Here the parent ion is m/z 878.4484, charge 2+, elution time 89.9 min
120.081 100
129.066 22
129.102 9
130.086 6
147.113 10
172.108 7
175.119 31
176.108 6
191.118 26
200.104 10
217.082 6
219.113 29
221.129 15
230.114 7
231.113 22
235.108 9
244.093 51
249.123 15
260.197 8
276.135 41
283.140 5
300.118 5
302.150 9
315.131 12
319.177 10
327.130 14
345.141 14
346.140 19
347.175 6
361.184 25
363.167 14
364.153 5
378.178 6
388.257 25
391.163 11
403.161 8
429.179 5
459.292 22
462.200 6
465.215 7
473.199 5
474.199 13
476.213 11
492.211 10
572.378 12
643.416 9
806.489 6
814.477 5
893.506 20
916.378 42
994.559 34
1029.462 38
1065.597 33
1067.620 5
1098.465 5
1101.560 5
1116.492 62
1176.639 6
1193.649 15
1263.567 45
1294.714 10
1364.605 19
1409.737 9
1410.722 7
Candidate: FAGADTQATSYALAGALK
Confidence in the match: confident
Other contenders: none
Chemical formula: C78H122N20O26 | Precursor error: -0.9 ppm | Backbone bonds with an ion: 14 of 17
Interpreted peaks: imm F (120.081); internal-AG (129.066); y1-H2O (129.102); y1-NH3 (130.086); y1 (147.113); internal-QA-CO (172.108); a2 (191.118); internal-QA (200.104); internal-DT (217.082); b2 (219.113); internal-TQ (230.114); internal-YA (235.108); internal-GAD (244.093); y2 (260.197); b3 (276.135); internal-AGAD (315.131); a4 (319.177); internal-DTQ-H2O (327.130); internal-DTQ (345.141); b4 (347.175); y4 (388.257); y5 (459.292); b5 (462.200); y6 (572.378); y7 (643.416); y9 (893.506); y10 (994.559); y11 (1065.597); y12-NH3 (1176.639); y12 (1193.649); y13 (1294.714); y14 (1409.737)

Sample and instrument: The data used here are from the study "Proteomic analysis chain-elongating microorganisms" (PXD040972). Conditions of this sample: organism: Clostridium kluyveri-dominated enrichment culture; material: cell pellet; medium: mineral medium. Protein cleavage by trypsin. Spectra were acquired by HCD fragmentation; the instrument was Q Exactive.